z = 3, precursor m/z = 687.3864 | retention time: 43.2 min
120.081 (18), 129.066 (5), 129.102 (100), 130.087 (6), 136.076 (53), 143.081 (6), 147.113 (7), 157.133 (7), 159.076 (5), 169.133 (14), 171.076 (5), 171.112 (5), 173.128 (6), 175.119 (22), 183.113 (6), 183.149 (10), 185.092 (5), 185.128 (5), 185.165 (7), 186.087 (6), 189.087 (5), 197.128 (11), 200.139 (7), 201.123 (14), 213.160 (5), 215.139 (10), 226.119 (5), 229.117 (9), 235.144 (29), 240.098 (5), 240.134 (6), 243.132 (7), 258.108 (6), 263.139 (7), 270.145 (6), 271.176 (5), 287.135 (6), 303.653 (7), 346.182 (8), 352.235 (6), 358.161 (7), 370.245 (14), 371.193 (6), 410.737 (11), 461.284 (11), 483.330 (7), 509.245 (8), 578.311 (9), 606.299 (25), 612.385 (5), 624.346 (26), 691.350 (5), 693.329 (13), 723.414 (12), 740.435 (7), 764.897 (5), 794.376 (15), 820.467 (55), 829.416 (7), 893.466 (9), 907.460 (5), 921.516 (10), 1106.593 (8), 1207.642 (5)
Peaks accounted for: 175.119 = y1 | 461.284 = y4 | 624.346 = y5 | 723.414 = y6 | 820.467 = y7 | 410.737 = y7(2+) | 921.516 = y8 | 1106.593 = y10 | 1207.642 = y11 | 143.081 = b2 | 271.176 = b3 | 370.245 = b4 | 483.330 = b5 | 740.435 = b7 | 352.235 = b4-H2O | 287.135 = int(TGQ) | 371.193 = int(LEQ) | 136.076 = imm. Y
Best hit: AAKVLEQLTGQTPVYSKAR (very high, 99%)
Elemental formula: C91H154N26O28
Share of listed intensity explained: 36%
Backbone bonds with an ion: 13 of 18
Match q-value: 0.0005
Residues the ladder does not order: E6-Q7, G10-Q11, S16-A18
Probable co-eluting peptide: LDSQKHIDFALTSPYGGGR, charge 3, m/z 688.02; its peaks: 229.117 = b2 | 346.182 = y4 | 509.245 = y5 | 606.299 = y6 | 693.329 = y7 | 794.376 = y8 | 907.460 = y9

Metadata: The digestion used trypsin. The fragmentation method was HCD, and the measurements were made on Q Exactive.